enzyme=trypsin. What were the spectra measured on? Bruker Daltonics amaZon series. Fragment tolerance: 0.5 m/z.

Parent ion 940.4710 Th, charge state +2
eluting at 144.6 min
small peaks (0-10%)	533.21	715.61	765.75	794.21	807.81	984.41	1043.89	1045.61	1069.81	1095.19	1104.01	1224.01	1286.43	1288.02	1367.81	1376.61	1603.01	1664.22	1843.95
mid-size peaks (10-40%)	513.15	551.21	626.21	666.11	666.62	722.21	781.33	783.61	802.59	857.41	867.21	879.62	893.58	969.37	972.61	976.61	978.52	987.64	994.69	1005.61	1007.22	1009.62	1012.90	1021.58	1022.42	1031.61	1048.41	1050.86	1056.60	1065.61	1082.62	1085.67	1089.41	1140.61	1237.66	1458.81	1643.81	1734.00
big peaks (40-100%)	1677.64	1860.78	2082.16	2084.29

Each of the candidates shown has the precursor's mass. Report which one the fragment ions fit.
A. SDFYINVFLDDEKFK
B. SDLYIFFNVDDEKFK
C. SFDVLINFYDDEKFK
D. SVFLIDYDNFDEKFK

Candidate A: SDFYINVFLDDEKFK. Match counts for b and y ions: 13 for A, 9 for B, 8 for C and 6 for D.

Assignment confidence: 0.99
Marked peaks: {"y4": 551.21, "y6": 781.33, "y9": 1140.61, "y12++": 765.75, "y13": 1677.64, "b4": 513.15, "b5": 626.21, "b13++": 794.21, "y4-H2O": 533.21, "b6-H2O": 722.21, "b8-NH3": 969.37}